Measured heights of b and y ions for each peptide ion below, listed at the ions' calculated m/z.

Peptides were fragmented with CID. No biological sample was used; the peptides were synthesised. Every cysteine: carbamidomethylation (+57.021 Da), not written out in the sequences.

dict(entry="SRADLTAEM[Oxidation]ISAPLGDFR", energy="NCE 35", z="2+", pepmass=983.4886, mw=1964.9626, peak_mz=np.array([315.18, 322.19, 430.20, 437.21, 488.27, 494.24, 496.23, 543.29, 561.78, 596.29, 607.32, 626.31, 644.34, 680.33, 704.37, 712.35, 715.37, 736.87, 765.39, 768.89, 775.41, 826.40, 844.42, 861.92, 862.44, 896.43, 939.97, 975.53, 991.45, 1104.54, 1122.56, 1191.57, 1251.60, 1262.60, 1322.64, 1359.66, 1423.69, 1472.74, 1529.76, 1536.77, 1644.79, 1651.80, 1722.84, 1791.86]), rel=np.array([1, 100, 42, 1, 1, 2, 2, 4, 1, 2, 2, 4, 7, 3, 22, 2, 7, 2, 1, 1, 10, 3, 34, 3, 12, 2, 11, 16, 1, 4, 13, 6, 4, 15, 5, 4, 5, 22, 1, 30, 97, 2, 2, 7]), label=["b3", "y2", "b4", "y3", "y9 2+", "y4", "b9 2+", "b5", "y10 2+", "b11 2+", "y5", "y11 2+", "b6", "b13 2+", "y6", "y13 2+", "b7", "b14 2+", "b15 2+", "y14 2+", "y7", "y15 2+", "b8", "y16 2+", "y8", "b17 2+", "y17 2+", "y9", "b9", "b10", "y10", "b11", "y11", "b12", "y12", "b13", "y13", "b14", "b15", "y14", "b16", "y15", "y16", "b17"])

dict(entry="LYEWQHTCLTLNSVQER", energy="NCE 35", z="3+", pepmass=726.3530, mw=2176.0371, peak_mz=np.array([216.61, 266.15, 277.15, 304.16, 309.66, 366.69, 406.20, 423.23, 429.20, 432.22, 473.75, 479.72, 530.29, 531.29, 559.74, 592.28, 610.31, 616.28, 618.32, 660.83, 666.81, 720.34, 732.36, 780.37, 793.39, 823.89, 845.45, 857.39, 873.42, 886.43, 937.45, 946.50, 950.95, 958.44, 1001.97, 1032.48, 1059.58, 1118.47, 1219.61, 1231.56, 1320.66, 1332.60, 1445.69]), rel=np.array([1, 1, 13, 8, 1, 2, 8, 4, 1, 29, 4, 1, 3, 35, 10, 6, 9, 25, 40, 8, 44, 6, 41, 29, 6, 24, 27, 3, 10, 36, 5, 20, 100, 3, 7, 7, 6, 6, 2, 9, 1, 5, 3]), label=["y3 2+", "y4 2+", "b2", "y2", "y5 2+", "y6 2+", "b3", "y7 2+", "b6 2+", "y3", "y8 2+", "b7 2+", "y9 2+", "y4", "b8 2+", "b4", "y10 2+", "b9 2+", "y5", "y11 2+", "b10 2+", "b5", "y6", "b12 2+", "y13 2+", "b13 2+", "y7", "b6", "b14 2+", "y14 2+", "b15 2+", "y8", "y15 2+", "b7", "b16 2+", "y16 2+", "y9", "b8", "y10", "b9", "y11", "b10", "b11"])

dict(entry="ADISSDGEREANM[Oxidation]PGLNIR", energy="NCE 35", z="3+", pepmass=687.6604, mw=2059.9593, peak_mz=np.array([258.17, 288.20, 300.16, 335.21, 387.19, 402.25, 408.72, 465.74, 466.21, 474.22, 501.26, 515.33, 530.73, 566.25, 572.35, 589.25, 623.27, 643.84, 646.27, 669.40, 696.79, 708.36, 745.31, 773.83, 775.31, 794.38, 816.44, 830.37, 837.90, 881.41, 887.39, 930.48, 931.41, 937.95, 943.93, 995.47, 1001.52, 1060.45, 1130.56, 1131.49, 1245.53, 1286.66, 1392.57]), rel=np.array([1, 1, 5, 11, 7, 5, 6, 8, 8, 3, 2, 4, 4, 6, 6, 7, 12, 14, 2, 95, 19, 6, 2, 3, 4, 30, 9, 7, 52, 100, 2, 9, 5, 17, 3, 1, 1, 4, 1, 7, 3, 1, 4]), label=["y4 2+", "y2", "b3", "y6 2+", "b4", "y3", "y7 2+", "y8 2+", "b9 2+", "b5", "y9 2+", "y4", "b10 2+", "b11 2+", "y5", "b6", "b12 2+", "y11 2+", "b7", "y6", "b13 2+", "y12 2+", "b14 2+", "b15 2+", "b8", "y14 2+", "y7", "b16 2+", "y15 2+", "y16 2+", "b17 2+", "y8", "b9", "y17 2+", "b18 2+", "y18 2+", "y9", "b10", "y10", "b11", "b12", "y11", "b13"])

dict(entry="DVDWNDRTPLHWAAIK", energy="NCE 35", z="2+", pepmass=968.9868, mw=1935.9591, peak_mz=np.array([330.13, 331.23, 402.27, 468.28, 501.72, 516.21, 518.80, 550.24, 588.35, 606.79, 630.25, 654.36, 675.32, 711.39, 725.41, 745.28, 803.87, 804.43, 838.49, 839.39, 861.94, 895.93, 901.38, 911.47, 935.55, 1002.43, 1036.59, 1099.48, 1192.69, 1212.56, 1307.72, 1349.62, 1421.76, 1535.70, 1607.84, 1677.78, 1722.87, 1790.86]), rel=np.array([1, 5, 2, 3, 4, 1, 2, 1, 2, 6, 3, 1, 5, 10, 9, 1, 5, 9, 20, 35, 9, 100, 7, 6, 5, 5, 4, 10, 4, 6, 2, 1, 1, 9, 1, 1, 1, 2]), label=["b3", "y3", "y4", "y8 2+", "b8 2+", "b4", "y9 2+", "b9 2+", "y5", "b10 2+", "b5", "y11 2+", "b11 2+", "y12 2+", "y6", "b6", "b13 2+", "y13 2+", "y7", "b14 2+", "y14 2+", "b15 2+", "b7", "y15 2+", "y8", "b8", "y9", "b9", "y10", "b10", "y11", "b11", "y12", "b12", "y13", "b14", "y14", "b15"])

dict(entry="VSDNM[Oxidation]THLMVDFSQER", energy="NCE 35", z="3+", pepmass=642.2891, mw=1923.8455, peak_mz=np.array([187.11, 260.13, 302.13, 304.16, 333.66, 391.18, 401.16, 416.18, 432.22, 440.71, 457.71, 506.23, 519.25, 523.23, 562.77, 572.76, 630.27, 631.30, 664.26, 666.32, 681.83, 703.81, 747.32, 755.34, 781.35, 801.32, 811.35, 812.37, 869.88, 875.87, 880.42, 913.40, 914.40, 1011.46, 1045.44, 1124.54, 1144.51, 1259.54, 1261.60, 1362.65, 1406.61]), rel=np.array([2, 1, 1, 2, 2, 1, 2, 2, 6, 3, 4, 2, 19, 14, 2, 11, 25, 13, 1, 19, 11, 5, 3, 7, 33, 4, 2, 18, 100, 1, 20, 91, 45, 7, 6, 1, 1, 1, 1, 1, 1]), label=["b2", "y4 2+", "b3", "y2", "y5 2+", "y6 2+", "b7 2+", "b4", "y3", "y7 2+", "b8 2+", "y8 2+", "y4", "b9 2+", "y9 2+", "b10 2+", "b11 2+", "y10 2+", "b6", "y5", "y11 2+", "b12 2+", "b13 2+", "y12 2+", "y6", "b7", "b14 2+", "y13 2+", "y14 2+", "b15 2+", "y7", "y15 2+", "b8", "y8", "b9", "y9", "b10", "b11", "y10", "y11", "b12"])

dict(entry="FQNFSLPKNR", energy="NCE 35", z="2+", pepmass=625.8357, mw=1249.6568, peak_mz=np.array([175.12, 276.13, 289.16, 314.20, 357.72, 390.18, 417.26, 431.25, 488.27, 514.31, 537.25, 552.30, 714.43, 737.36, 834.41, 861.49, 962.51, 975.54, 1076.55, 1103.60]), rel=np.array([1, 21, 4, 1, 2, 13, 3, 1, 35, 100, 10, 8, 59, 8, 1, 27, 1, 56, 3, 1]), label=["y1", "b2", "y2", "y5 2+", "y6 2+", "b3", "y3", "y7 2+", "y8 2+", "y4", "b4", "y9 2+", "y6", "b6", "b7", "y7", "b8", "y8", "b9", "y9"])

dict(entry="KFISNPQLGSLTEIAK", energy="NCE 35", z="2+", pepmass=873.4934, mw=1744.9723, peak_mz=np.array([276.17, 331.23, 389.25, 460.28, 466.28, 476.29, 530.31, 561.32, 578.83, 590.33, 593.33, 635.85, 643.86, 674.41, 679.37, 687.38, 708.38, 735.91, 761.44, 764.92, 800.44, 809.45, 815.44, 818.46, 928.53, 931.55, 985.55, 1059.60, 1072.58, 1156.66, 1185.66, 1270.70, 1286.71, 1357.73, 1415.75, 1470.82, 1528.84, 1599.87, 1617.88]), rel=np.array([1, 4, 5, 4, 1, 4, 1, 5, 7, 14, 2, 4, 3, 7, 3, 11, 5, 4, 8, 5, 9, 23, 10, 43, 16, 15, 4, 7, 5, 100, 6, 14, 6, 28, 8, 9, 9, 9, 4]), label=["b2", "y3", "b3", "y4", "y9 2+", "b4", "y10 2+", "y5", "y11 2+", "b5", "b11 2+", "y12 2+", "b12 2+", "y6", "y13 2+", "b6", "b13 2+", "y14 2+", "y7", "b14 2+", "b15 2+", "y15 2+", "b7", "y8", "b8", "y9", "b9", "y10", "b10", "y11", "b11", "y12", "b12", "y13", "b13", "y14", "b14", "b15", "y15"])

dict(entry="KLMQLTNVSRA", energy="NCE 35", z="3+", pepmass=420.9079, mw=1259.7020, peak_mz=np.array([167.10, 187.12, 216.63, 242.19, 246.16, 251.15, 273.65, 307.69, 324.18, 333.19, 358.21, 373.23, 380.72, 415.23, 432.26, 444.75, 464.77, 501.29, 508.28, 510.27, 546.30, 586.33, 614.37, 647.35, 715.42, 760.43, 829.46, 888.49, 928.53]), rel=np.array([1, 3, 4, 1, 2, 2, 12, 10, 9, 49, 74, 5, 8, 100, 23, 8, 37, 15, 3, 5, 52, 23, 13, 5, 9, 1, 6, 1, 1]), label=["y3 2+", "b3 2+", "y4 2+", "b2", "y2", "b4 2+", "y5 2+", "b5 2+", "y6 2+", "y3", "b6 2+", "b3", "y7 2+", "b7 2+", "y4", "y8 2+", "b8 2+", "b4", "b9 2+", "y9 2+", "y5", "b10 2+", "b5", "y6", "b6", "y7", "b7", "y8", "b8"])

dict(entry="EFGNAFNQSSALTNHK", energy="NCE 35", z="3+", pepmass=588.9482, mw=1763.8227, peak_mz=np.array([250.13, 277.12, 284.17, 306.68, 342.20, 385.71, 398.21, 429.23, 448.18, 493.26, 499.26, 519.22, 550.28, 612.35, 623.81, 659.33, 666.29, 683.38, 716.35, 744.86, 780.33, 809.87, 818.40, 857.45, 985.51, 995.42, 1082.45, 1099.55, 1153.49]), rel=np.array([1, 1, 1, 1, 1, 2, 1, 3, 1, 5, 1, 1, 64, 1, 100, 43, 1, 1, 6, 27, 1, 1, 1, 1, 1, 1, 1, 1, 1]), label=["y4 2+", "b2", "y2", "y5 2+", "y6 2+", "y7 2+", "y3", "y8 2+", "b4", "y9 2+", "y4", "b5", "y10 2+", "y5", "y11 2+", "y12 2+", "b6", "y6", "y13 2+", "y14 2+", "b7", "b15 2+", "y15 2+", "y8", "y9", "b9", "b10", "y10", "b11"])

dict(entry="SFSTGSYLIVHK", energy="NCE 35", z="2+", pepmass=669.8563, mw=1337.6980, peak_mz=np.array([235.11, 284.17, 322.14, 383.24, 386.74, 423.19, 430.26, 458.77, 480.21, 496.32, 509.29, 552.81, 567.24, 596.80, 609.41, 626.34, 730.30, 772.47, 843.39, 859.50, 916.53, 956.47, 1017.57, 1055.54, 1104.60, 1192.60]), rel=np.array([13, 13, 5, 23, 1, 2, 1, 6, 2, 28, 11, 100, 2, 2, 27, 12, 1, 25, 5, 25, 54, 8, 31, 5, 60, 21]), label=["b2", "y2", "b3", "y3", "y6 2+", "b4", "y7 2+", "y8 2+", "b5", "y4", "y9 2+", "y10 2+", "b6", "b11 2+", "y5", "y11 2+", "b7", "y6", "b8", "y7", "y8", "b9", "y9", "b10", "y10", "b11"])

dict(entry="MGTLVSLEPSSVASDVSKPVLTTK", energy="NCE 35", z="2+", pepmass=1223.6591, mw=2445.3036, peak_mz=np.array([349.21, 403.20, 462.29, 502.27, 561.36, 589.30, 623.36, 658.41, 702.39, 716.41, 786.51, 808.45, 831.43, 872.97, 873.54, 928.48, 929.51, 943.48, 972.61, 973.03, 993.02, 1015.51, 1022.56, 1049.56, 1079.10, 1087.64, 1100.08, 1102.54, 1129.63, 1150.61, 1158.14, 1174.67, 1201.61, 1245.70, 1272.65, 1344.77, 1359.68, 1431.81, 1474.71, 1518.84, 1573.78, 1615.89, 1660.81, 1744.93, 1788.90, 1858.02, 1885.96, 1945.05, 1985.03]), rel=np.array([1, 1, 1, 1, 1, 1, 1, 21, 2, 1, 4, 6, 8, 2, 9, 1, 4, 1, 20, 20, 1, 1, 5, 1, 4, 7, 1, 1, 4, 1, 1, 8, 5, 15, 1, 4, 1, 4, 4, 3, 3, 100, 2, 21, 7, 6, 1, 10, 2]), label=["y3", "b4", "y4", "b5", "y5", "b6", "y12 2+", "y6", "b7", "y14 2+", "y7", "y16 2+", "b8", "y17 2+", "y8", "b9", "y18 2+", "b19 2+", "y9", "y19 2+", "b20 2+", "b10", "y20 2+", "b21 2+", "y21 2+", "y10", "b22 2+", "b11", "y22 2+", "b23 2+", "y23 2+", "y11", "b12", "y12", "b13", "y13", "b14", "y14", "b15", "y15", "b16", "y16", "b17", "y17", "b18", "y18", "b19", "y19", "b20"])

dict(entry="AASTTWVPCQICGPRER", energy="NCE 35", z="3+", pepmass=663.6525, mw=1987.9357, peak_mz=np.array([230.11, 230.63, 279.16, 304.16, 331.16, 432.21, 444.23, 460.26, 508.26, 557.32, 588.27, 614.34, 618.29, 636.80, 686.33, 717.36, 774.37, 779.37, 814.41, 829.90, 843.40, 880.42, 887.45, 907.92, 923.94, 959.46, 974.44, 1015.51, 1215.58, 1375.61]), rel=np.array([1, 1, 1, 1, 2, 7, 1, 1, 1, 2, 3, 4, 10, 71, 48, 10, 1, 100, 1, 33, 2, 16, 1, 2, 30, 1, 1, 1, 1, 1]), label=["b3", "y3 2+", "y4 2+", "y2", "b4", "b5", "y7 2+", "y3", "y8 2+", "y4", "y9 2+", "y5", "b6", "y10 2+", "y11 2+", "b7", "y6", "y12 2+", "b8", "y13 2+", "b15 2+", "y14 2+", "y7", "b16 2+", "y15 2+", "y16 2+", "b9", "y8", "b11", "b12"])